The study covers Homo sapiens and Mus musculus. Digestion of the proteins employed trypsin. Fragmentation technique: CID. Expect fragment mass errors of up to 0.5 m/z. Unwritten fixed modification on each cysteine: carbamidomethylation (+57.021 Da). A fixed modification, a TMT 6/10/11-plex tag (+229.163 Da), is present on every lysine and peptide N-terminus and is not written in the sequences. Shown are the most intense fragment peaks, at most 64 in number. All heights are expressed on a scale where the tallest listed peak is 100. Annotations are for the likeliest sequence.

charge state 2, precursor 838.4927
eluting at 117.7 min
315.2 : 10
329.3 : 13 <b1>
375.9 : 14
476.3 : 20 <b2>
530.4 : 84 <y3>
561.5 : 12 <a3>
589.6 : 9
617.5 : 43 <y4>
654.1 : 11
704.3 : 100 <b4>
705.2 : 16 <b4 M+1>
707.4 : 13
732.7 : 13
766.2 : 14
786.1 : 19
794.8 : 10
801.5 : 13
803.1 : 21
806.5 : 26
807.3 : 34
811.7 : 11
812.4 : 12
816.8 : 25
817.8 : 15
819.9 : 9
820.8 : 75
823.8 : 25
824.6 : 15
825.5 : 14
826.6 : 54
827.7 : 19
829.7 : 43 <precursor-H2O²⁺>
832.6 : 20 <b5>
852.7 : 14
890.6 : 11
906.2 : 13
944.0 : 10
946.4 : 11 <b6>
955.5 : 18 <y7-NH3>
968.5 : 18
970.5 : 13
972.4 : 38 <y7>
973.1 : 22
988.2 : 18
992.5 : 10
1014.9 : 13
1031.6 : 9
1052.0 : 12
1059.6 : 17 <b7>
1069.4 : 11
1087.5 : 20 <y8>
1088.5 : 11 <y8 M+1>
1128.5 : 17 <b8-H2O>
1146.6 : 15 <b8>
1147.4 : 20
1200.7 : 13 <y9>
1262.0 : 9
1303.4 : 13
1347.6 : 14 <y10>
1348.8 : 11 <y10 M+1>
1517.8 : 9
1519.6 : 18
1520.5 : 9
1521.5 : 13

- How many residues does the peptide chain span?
  It has 11 residues.

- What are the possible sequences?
  VFIDQNLSPGK (very strong, 99%)

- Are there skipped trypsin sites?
  No.

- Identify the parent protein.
  Transcription factor Dp-1 (TFDP1, Q14186, Homo sapiens), residues 16 to 26; it is shared, with other genes numbering 1.